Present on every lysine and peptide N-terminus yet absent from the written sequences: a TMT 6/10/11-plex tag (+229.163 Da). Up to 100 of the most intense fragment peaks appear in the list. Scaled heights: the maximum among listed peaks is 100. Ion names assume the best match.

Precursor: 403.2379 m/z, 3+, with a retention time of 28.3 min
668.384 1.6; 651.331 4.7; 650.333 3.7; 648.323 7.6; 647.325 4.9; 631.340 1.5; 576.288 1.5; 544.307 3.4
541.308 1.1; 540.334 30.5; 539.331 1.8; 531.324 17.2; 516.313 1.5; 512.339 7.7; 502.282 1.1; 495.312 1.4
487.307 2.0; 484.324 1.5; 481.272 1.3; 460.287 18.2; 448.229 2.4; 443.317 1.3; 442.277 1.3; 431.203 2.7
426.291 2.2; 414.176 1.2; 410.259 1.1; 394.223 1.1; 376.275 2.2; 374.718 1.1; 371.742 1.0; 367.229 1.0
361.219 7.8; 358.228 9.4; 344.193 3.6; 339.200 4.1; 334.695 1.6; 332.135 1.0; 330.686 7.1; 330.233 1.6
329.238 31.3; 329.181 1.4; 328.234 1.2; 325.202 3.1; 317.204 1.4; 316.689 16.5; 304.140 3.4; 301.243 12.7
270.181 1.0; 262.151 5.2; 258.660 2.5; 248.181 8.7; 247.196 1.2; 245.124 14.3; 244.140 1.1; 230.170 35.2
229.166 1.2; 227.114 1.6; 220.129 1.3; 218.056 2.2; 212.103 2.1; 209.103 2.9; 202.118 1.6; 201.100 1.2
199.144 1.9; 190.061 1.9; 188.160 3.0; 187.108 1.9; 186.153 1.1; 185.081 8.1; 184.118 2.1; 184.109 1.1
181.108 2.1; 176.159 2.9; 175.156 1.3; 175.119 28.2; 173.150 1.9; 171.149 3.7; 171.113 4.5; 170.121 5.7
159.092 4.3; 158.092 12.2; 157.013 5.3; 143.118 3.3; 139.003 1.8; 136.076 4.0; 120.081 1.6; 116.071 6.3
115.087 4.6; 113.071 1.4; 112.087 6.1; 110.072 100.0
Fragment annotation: imm(H) = 110.072 | imm(R-NH3) = 112.087 | internal-AV-CO = 143.118 | y1-NH3 = 158.092 | internal-AV = 171.113 | internal-VV-CO = 171.149 | y1 = 175.119 | internal-HA-CO = 181.108 | internal-PN-CO = 184.109 | internal-VS = 187.108 | internal-VV = 199.144 | internal-HA = 209.103 | internal-PN = 212.103 | tag ion = 230.170 | y2-H2O = 244.140 | y2-NH3 = 245.124 | y2 = 262.151 | internal-AVV = 270.181 | a1 = 301.243 | b1 = 329.238 | b4-NH3^2 = 330.686 | y6^2 = 334.695 | b4^2 = 339.200 | y3-NH3 = 344.193 | y3 = 361.219 | b5^2 = 374.718 | b2 = 426.291 | y4-H2O = 442.277 | y4 = 460.287 | a3 = 512.339 | y5 = 531.324 | b3 = 540.334 | y6 = 668.384
Best hit: VPNHAVVSR
P(correct): 0.99
Competing matches: n/a
PTMs: only the fixed ones | Monoisotopic mass: 1206.7036 Da | Mass error: -9.7 ppm | Intensity explained: 69% | Backbone bonds with an ion: 8 of 8 | Species: Equus caballus | Measured neutral mass: 1206.692 Da

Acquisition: The sample was sourced from Equus caballus. Sample conditions: strain: Warmblood; material: gluteus medius muscle; mixed groups: myofibrillar myopathy and control horses in one TMT10 set; extract: RIPA buffer protein extract, tryptic peptides. The sample was digested using trypsin. Instrument = Q Exactive HF.